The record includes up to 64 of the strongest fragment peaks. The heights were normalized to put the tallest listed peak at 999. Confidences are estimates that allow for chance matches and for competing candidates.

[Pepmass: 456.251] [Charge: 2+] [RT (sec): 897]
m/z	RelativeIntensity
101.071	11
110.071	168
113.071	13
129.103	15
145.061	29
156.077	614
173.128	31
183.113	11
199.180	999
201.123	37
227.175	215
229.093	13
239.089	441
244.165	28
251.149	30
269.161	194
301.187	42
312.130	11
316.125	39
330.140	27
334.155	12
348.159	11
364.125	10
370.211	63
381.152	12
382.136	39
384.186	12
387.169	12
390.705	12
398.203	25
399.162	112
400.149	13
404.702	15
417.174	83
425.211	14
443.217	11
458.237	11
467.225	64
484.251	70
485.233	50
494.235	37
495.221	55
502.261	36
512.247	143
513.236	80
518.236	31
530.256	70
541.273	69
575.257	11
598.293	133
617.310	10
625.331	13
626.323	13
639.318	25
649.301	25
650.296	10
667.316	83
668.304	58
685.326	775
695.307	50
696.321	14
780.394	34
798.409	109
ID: LLSGGNTLH
Probability: 0.99
Alternatives: -
Mods: none | Molecular formula: C39H66N12O13
Peaks accounted for: 156.077 (y1); 269.161 (y2); 370.211 (y3); 484.251 (y4); 541.273 (y5); 598.293 (y6); 685.326 (y7); 798.409 (y8); 227.175 (b2); 251.149 (y2-H2O); 467.225 (y4-NH3); 667.316 (y7-H2O); 668.304 (y7-NH3); 780.394 (y8-H2O); 390.705 (y8-H2O++); 625.331 (b7-H2O); 199.180 (a2); 145.061 (SG internal); 173.128 (LS-CO internal); 183.113 (LS-H2O internal); 201.123 (LS internal); 229.093 (GGN internal); 316.125 (SGGN internal); 330.140 (GGNT internal); 110.071 (Imm-H)

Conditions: The sample originates from Homo sapiens. Sample details: material: high density lipoprotein (HDL) particles; clinical group: healthy control; fraction: SCX salt step 2 mM; method: 2D SCX/RP LC-MS/MS, Q Exactive. The fragments were produced by HCD.